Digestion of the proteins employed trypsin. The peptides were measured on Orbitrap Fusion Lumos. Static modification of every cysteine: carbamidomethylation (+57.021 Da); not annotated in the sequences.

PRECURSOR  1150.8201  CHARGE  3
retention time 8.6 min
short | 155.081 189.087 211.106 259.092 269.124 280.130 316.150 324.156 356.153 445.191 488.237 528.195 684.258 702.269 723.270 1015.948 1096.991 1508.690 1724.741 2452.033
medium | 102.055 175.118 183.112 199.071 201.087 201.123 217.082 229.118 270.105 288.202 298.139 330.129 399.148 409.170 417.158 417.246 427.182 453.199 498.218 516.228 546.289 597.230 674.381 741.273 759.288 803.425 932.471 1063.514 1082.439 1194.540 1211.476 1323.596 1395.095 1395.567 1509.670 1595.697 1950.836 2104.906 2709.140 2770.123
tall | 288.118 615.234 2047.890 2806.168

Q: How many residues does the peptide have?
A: Peptide length = 33 residues.

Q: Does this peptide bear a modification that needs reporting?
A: None to report.

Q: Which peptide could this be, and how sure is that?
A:
  EVSEAEPGGGSSGDSGPPEESGQEMMEEKEEIR (very high)

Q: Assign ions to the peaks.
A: {"a1": 102.06, "int. PG": 155.08, "y1": 175.12, "int. SE-CO": 189.09, "int. SE-H2O": 199.07, "int. EA": 201.09, "a2": 201.12, "b2-H2O": 211.11, "int. SE": 217.08, "b2": 229.12, "int. EE": 259.09, "int. PGGG": 269.12, "int. SEA": 288.12, "y2": 288.20, "b3-H2O": 298.14, "b3": 316.15, "int. PPE": 324.16, "int. EAE": 330.13, "int. PGGGS": 356.15, "int. SEAE": 417.16, "y3": 417.25, "b4-H2O": 427.18, "b4": 445.19, "int. PPEE": 453.20, "a5": 488.24, "b5-H2O": 498.22, "b5": 516.23, "y4": 546.29, "y5": 674.38, "y6": 803.43, "y7": 932.47, "y8": 1063.51, "y9": 1194.54, "y10": 1323.60, "y13": 1595.70, "y14": 1724.74, "y16": 1950.84, "y17": 2047.89, "y18": 2104.91, "y26": 2709.14, "y27": 2806.17}

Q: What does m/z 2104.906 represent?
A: m/z 2104.906 represents y18, namely the last 18 residues (GPPEESGQEMMEEKEEIR), charge 1+.

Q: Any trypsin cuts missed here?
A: No cut occurred after K29, so the count is 1.